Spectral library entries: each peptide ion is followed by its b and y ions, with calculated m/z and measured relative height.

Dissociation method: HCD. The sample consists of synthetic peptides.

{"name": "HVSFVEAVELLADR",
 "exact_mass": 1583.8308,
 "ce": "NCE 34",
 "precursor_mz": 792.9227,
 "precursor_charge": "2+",
 "mz": [175.119, 237.135, 290.146, 324.167, 361.183, 471.235, 474.267, 570.303, 587.351, 699.346, 716.394, 770.383, 815.462, 869.452, 886.499, 998.494, 1015.542, 1114.610, 1261.679, 1348.711, 1447.779],
 "intensity": [260, 999, 20, 100, 40, 70, 40, 70, 90, 40, 60, 30, 60, 20, 140, 20, 200, 130, 120, 959, 150],
 "ann": ["y1+", "b2+", "y2+", "b3+", "y3+", "b4+", "y4+", "b5+", "y5+", "b6+", "y6+", "b7+", "y7+", "b8+", "y8+", "b9+", "y9+", "y10+", "y11+", "y12+", "y13+"]}

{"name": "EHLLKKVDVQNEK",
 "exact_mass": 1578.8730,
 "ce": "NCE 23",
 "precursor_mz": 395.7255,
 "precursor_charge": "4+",
 "mz": [147.113, 267.109, 276.155, 309.166, 321.859, 354.882, 390.198, 397.568, 438.598, 482.285, 484.284, 518.257, 531.819, 617.325],
 "intensity": [272, 91, 91, 91, 272, 182, 999, 91, 91, 272, 182, 363, 182, 91],
 "ann": ["y1+", "b2+", "y2+", "y5++", "b8+++", "b9+++", "y3+", "b10+++", "y11+++", "b8++", "y12+++", "y4+", "b9++", "y5+"]}

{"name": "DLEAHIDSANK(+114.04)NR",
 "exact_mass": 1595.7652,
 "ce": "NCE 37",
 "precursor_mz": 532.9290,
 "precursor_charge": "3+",
 "mz": [175.119, 229.118, 266.154, 289.162, 358.161, 531.300, 566.257, 584.794, 620.313, 645.343, 679.341, 684.834, 716.380, 794.368, 803.412, 881.400, 918.439, 1031.523],
 "intensity": [210, 310, 50, 380, 70, 420, 370, 340, 80, 639, 100, 130, 200, 130, 549, 90, 999, 719],
 "ann": ["y1+", "b2+", "y3++", "y2+", "b3+", "y3+", "b5+", "y9++", "y10++", "y4+", "b6+", "y11++", "y5+", "b7+", "y6+", "b8+", "y7+", "y8+"]}

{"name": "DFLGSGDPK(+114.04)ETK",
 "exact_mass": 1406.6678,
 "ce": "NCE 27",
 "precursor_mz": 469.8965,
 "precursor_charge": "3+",
 "mz": [147.113, 189.105, 248.160, 263.103, 310.174, 358.701, 376.187, 377.203, 416.214, 433.208, 444.725, 488.241, 516.751, 520.240, 573.293, 577.262, 619.341, 716.394, 831.421, 888.442, 975.474, 1032.496],
 "intensity": [140, 10, 240, 709, 10, 679, 80, 100, 90, 20, 110, 300, 420, 10, 350, 30, 100, 999, 100, 210, 120, 200],
 "ann": ["y1+", "y3++", "y2+", "b2+", "y4++", "y5++", "b3+", "y3+", "y6++", "b4+", "y7++", "y8++", "y9++", "b5+", "y10++", "b6+", "y4+", "y5+", "y6+", "y7+", "y8+", "y9+"]}

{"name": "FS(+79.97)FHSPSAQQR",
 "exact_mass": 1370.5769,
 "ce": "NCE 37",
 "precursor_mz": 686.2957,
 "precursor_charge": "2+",
 "mz": [175.119, 303.178, 431.236, 455.728, 502.273, 589.305, 686.358, 773.390, 910.449],
 "intensity": [100, 20, 20, 60, 20, 60, 999, 679, 170],
 "ann": ["y1+", "y2+", "y3+", "y8++", "y4+", "y5+", "y6+", "y7+", "y8+"]}

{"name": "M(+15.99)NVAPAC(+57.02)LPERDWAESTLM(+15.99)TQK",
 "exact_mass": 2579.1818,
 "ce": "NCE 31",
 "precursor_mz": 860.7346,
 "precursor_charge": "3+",
 "mz": [147.113, 262.086, 275.171, 361.154, 376.219, 432.191, 523.254, 663.306, 741.356, 824.418, 854.404, 910.946, 953.461, 990.961, 1026.480, 1075.006, 1110.525, 1160.059, 1210.577, 1217.545, 1325.604, 1627.736],
 "intensity": [134, 850, 89, 999, 179, 164, 89, 30, 30, 89, 89, 30, 30, 60, 45, 567, 283, 60, 30, 30, 75, 45],
 "ann": ["y1+", "b2+", "y2+", "b3+", "y3+", "b4+", "y4+", "y11++", "y12++", "y7+", "y14++", "y15++", "y8+", "y16++", "y17++", "y18++", "y19++", "y20++", "y10+", "b21++", "y11+", "b14+"]}

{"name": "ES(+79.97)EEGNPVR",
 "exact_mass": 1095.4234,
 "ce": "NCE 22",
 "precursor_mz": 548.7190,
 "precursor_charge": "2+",
 "mz": [175.119, 274.187, 297.048, 371.240, 400.698, 426.091, 484.198, 485.283, 542.305, 555.133, 671.347, 726.198, 800.390],
 "intensity": [170, 30, 20, 999, 10, 10, 10, 100, 390, 20, 140, 30, 40],
 "ann": ["y1+", "y2+", "b2+", "y3+", "y7++", "b3+", "y8++", "y4+", "y5+", "b4+", "y6+", "b6+", "y7+"]}

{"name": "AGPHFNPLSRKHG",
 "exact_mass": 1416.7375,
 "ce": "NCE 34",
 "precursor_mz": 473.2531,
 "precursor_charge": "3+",
 "mz": [129.066, 213.098, 226.119, 292.667, 312.648, 341.193, 361.174, 363.178, 397.735, 454.757, 497.294, 510.246, 528.291, 584.326, 596.820, 603.331, 624.289, 645.347, 673.857, 697.410, 721.342, 794.463, 908.506, 1055.574, 1192.633],
 "intensity": [90, 390, 50, 20, 60, 30, 60, 90, 430, 110, 30, 70, 300, 999, 460, 110, 699, 80, 40, 180, 20, 340, 170, 100, 20],
 "ann": ["b2+", "y2+", "b3+", "y5++", "b6++", "y3+", "b7++", "b4+", "y7++", "y8++", "y4+", "b5+", "y9++", "y5+", "y10++", "b11++", "b6+", "y11++", "y12++", "y6+", "b7+", "y7+", "y8+", "y9+", "y10+"]}

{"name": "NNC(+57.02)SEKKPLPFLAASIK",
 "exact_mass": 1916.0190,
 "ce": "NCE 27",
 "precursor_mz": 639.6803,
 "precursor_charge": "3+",
 "mz": [147.113, 229.093, 260.197, 347.229, 389.124, 418.266, 423.758, 431.198, 476.156, 479.724, 489.303, 528.826, 536.266, 584.793, 592.874, 602.387, 605.198, 656.921, 658.327, 714.869, 733.293, 749.456, 764.958, 829.422, 844.974, 846.508, 861.388, 885.964, 901.995, 959.592, 1056.645, 1071.525, 1184.740],
 "intensity": [155, 172, 34, 52, 138, 52, 775, 52, 17, 34, 103, 103, 276, 34, 34, 172, 34, 69, 69, 34, 17, 190, 190, 86, 276, 999, 138, 17, 52, 34, 190, 155, 17],
 "ann": ["y1+", "b2+", "y2+", "y3+", "b3+", "y4+", "y8++", "b7++", "b4+", "b8++", "y5+", "y10++", "b9++", "b10++", "y11++", "y6+", "b5+", "y12++", "b11++", "b12++", "b6+", "y7+", "y14++", "b15++", "y15++", "y8+", "b7+", "b16++", "y16++", "y9+", "y10+", "b9+", "y11+"]}

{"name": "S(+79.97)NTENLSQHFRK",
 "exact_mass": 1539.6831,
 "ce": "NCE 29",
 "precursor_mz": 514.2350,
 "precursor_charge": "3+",
 "mz": [147.113, 282.049, 294.174, 303.214, 358.204, 401.720, 450.282, 458.262, 515.283, 579.804, 587.341, 630.328, 687.350, 715.400, 802.432, 915.516, 1029.559],
 "intensity": [140, 80, 360, 90, 60, 589, 569, 450, 999, 859, 699, 569, 70, 290, 360, 60, 60],
 "ann": ["y1+", "b2+", "y4++", "y2+", "y5++", "y6++", "y3+", "y7++", "y8++", "y9++", "y4+", "y10++", "y11++", "y5+", "y6+", "y7+", "y8+"]}